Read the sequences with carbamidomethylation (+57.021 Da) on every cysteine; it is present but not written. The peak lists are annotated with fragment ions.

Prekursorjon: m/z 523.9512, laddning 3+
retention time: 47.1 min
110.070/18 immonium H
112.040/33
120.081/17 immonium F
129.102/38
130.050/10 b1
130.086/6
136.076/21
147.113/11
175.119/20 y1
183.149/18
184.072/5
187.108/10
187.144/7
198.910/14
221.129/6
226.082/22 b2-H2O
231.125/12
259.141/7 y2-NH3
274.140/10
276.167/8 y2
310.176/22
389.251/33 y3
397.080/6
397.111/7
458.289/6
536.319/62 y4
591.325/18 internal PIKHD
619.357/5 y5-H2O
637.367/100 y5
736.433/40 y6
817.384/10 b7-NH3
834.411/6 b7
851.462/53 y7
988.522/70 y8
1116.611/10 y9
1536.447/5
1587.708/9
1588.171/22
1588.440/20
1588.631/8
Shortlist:
1. [+42.0106]-SNPIKHDVTFLTR (0.99)
Modifications: acetylation on the N-terminus | Calculated monoisotopic mass: 1568.8311 Da | Mass error: +0.4 ppm | Share of listed intensity explained: 63% | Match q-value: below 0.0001 | Precursor neutral mass: 1568.832 Da

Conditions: This sample is of Schistosoma mansoni origin. Sample details: material: esophageal fragment; time: adult, 45 days after mouse infection. The digesting enzyme was trypsin.